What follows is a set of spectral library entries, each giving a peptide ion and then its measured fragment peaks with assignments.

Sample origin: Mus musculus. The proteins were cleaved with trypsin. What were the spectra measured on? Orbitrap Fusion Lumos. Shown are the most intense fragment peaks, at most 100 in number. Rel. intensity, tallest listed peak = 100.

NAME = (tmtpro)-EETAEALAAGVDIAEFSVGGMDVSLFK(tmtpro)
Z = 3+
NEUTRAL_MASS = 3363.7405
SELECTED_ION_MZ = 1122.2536
Ion m/z | RA | Annotation
----- | ----- | -----
110.07 | 1 | 
120.08 | 3 | F immonium
136.08 | 2 | 
152.94 | 1 | 
155.08 | 1 | internal TA-H2O
157.13 | 2 | internal AL-CO
173.09 | 1 | internal TA
175.12 | 2 | 
181.10 | 1 | 
185.13 | 2 | internal AL
200.10 | 1 | internal AAG
200.14 | 2 | 
201.09 | 6 | internal AE
201.12 | 3 | internal SL
201.52 | 1 | 
208.30 | 1 | 
211.14 | 2 | 
212.10 | 3 | 
213.00 | 1 | 
213.56 | 1 | 
215.10 | 2 | internal VD
228.13 | 2 | internal AGV
229.12 | 2 | internal DI
230.17 | 7 | 
232.18 | 3 | 
247.07 | 2 | internal MD
247.82 | 1 | 
248.50 | 1 | 
272.12 | 2 | internal AEA
277.12 | 1 | internal EF
297.12 | 1 | 
300.15 | 2 | internal DIA
302.13 | 1 | internal ETA
305.21 | 7 | tag ion
305.78 | 1 | 
319.06 | 1 | 
343.16 | 9 | internal AGVD
359.19 | 5 | 
361.12 | 3 | internal GGMD
368.19 | 2 | 
369.18 | 2 | 
388.29 | 2 | 
414.20 | 3 | 
416.70 | 2 | 
421.25 | 1 | 
423.71 | 2 | 
428.21 | 2 | 
434.26 | 4 | b1
436.25 | 2 | 
451.32 | 25 | y1
459.23 | 2 | 
467.73 | 2 | 
547.42 | 1 | 
563.30 | 3 | b2
586.81 | 2 | 
598.39 | 24 | y2
624.32 | 5 | 
647.43 | 2 | 
664.35 | 8 | b3
688.30 | 2 | 
711.47 | 6 | y3
722.37 | 2 | 
735.38 | 15 | b4
780.49 | 1 | y4-H2O
798.50 | 13 | y4
864.43 | 48 | b5
897.57 | 5 | y5
917.45 | 2 | b6-H2O
930.08 | 1 | 
935.46 | 100 | b6
996.61 | 2 | 
1012.60 | 4 | y6
1030.53 | 2 | b7-H2O
1048.55 | 58 | b7
1119.58 | 57 | b8
1190.62 | 20 | b9
1200.66 | 6 | y8
1247.64 | 4 | b10
1257.68 | 11 | y9
1346.71 | 2 | b11
1443.75 | 2 | 
1461.74 | 6 | b12
1574.83 | 2 | b13
1753.94 | 2 | 
1860.34 | 2 | 
$$$$
Estimated probability: 0.99